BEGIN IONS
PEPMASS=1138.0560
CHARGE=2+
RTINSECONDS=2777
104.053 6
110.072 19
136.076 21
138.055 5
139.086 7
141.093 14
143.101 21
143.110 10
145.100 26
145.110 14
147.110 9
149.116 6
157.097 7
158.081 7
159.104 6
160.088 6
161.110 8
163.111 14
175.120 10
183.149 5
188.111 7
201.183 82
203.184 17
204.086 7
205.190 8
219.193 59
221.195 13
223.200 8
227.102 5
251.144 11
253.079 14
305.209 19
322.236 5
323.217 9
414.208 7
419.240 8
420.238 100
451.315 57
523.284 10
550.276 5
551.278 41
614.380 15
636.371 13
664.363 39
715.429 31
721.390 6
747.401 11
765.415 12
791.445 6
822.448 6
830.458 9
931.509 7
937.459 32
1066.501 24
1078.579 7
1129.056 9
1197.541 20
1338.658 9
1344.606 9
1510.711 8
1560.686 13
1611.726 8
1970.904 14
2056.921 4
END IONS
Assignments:
m/z 451.315: y1 +K[+304.2054]
m/z 614.380: y2 +Y
m/z 715.429: y3 +T
m/z 830.458: y4 +D
m/z 931.509: y5 +T
m/z 1078.579: y6 +F
m/z 1338.658: y8 +EM
m/z 1510.711: y10 +GD
m/z 1611.726: y11 +T
m/z 420.238: b1 +[+304.2054]-D
m/z 551.278: b2 +M
m/z 664.363: b3 +L
m/z 765.415: b4 +T
m/z 937.459: b6 +GD
m/z 1066.501: b7 +E
m/z 1197.541: b8 +M
m/z 1344.606: b9 +F
m/z 1560.686: b11 +TD
m/z 747.401: b4-H2O
m/z 523.284: a2
m/z 636.371: a3
m/z 1129.056: parent-H2O^2+
m/z 104.053: imm M
m/z 136.076: imm Y
ID: [+304.2054]-DMLTGDEMFTDTYK[+304.2054] (prob. 0.99)
PTMs: an iTRAQ 8-plex tag on the N-terminus and an iTRAQ 8-plex tag on K14; Calculated mass: 2274.1009 Da; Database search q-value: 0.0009

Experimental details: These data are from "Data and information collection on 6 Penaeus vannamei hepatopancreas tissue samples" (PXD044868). The sample was obtained from Penaeus vannamei. Shrimp (Penaeus vannamei) were injected with dsRNA against interferon regulatory factor (PvIRF) or control EGFP dsRNA, then infected with white spot syndrome virus 12 h later. Hepatopancreas was collected 12 h after infection, pooled into three subgroups per group, and profiled by iTRAQ quantitative proteomics. Digestion: trypsin. The instrument was Q Exactive HF.